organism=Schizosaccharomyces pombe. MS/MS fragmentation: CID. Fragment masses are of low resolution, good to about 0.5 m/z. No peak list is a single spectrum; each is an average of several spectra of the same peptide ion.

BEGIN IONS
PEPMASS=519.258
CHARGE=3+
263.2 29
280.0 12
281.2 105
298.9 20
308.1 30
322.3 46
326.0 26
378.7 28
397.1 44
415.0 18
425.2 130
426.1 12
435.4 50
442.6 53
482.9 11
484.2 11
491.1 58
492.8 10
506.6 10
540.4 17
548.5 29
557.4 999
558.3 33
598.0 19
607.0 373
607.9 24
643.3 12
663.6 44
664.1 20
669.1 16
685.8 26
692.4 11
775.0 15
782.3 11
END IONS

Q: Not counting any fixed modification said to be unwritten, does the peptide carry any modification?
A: Negative.

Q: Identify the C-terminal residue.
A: It is arginine (R).

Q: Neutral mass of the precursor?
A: Neutral mass = 3 × (m/z − 1.00728) = 1554.752 Da.

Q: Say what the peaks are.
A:
y5^2 322.3
y6^2 378.7
y7^2 435.4
y9^2 557.4
y10^2 607.0
y11^2 663.6
b4-H2O 425.2
b4-H2O 13C 426.1

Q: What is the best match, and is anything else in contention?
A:
  ETIVDELLHDSER (prob. 99%)

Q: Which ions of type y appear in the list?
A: y5, y6, y7, y9, y10 and y11.

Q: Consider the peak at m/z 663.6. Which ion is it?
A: m/z 663.6 corresponds to y11^2, i.e. the last 11 residues (IVDELLHDSER), charge 2+.

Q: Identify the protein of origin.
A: rRNA-processing protein fcf2 (fcf2, O42877), residues 182 to 194.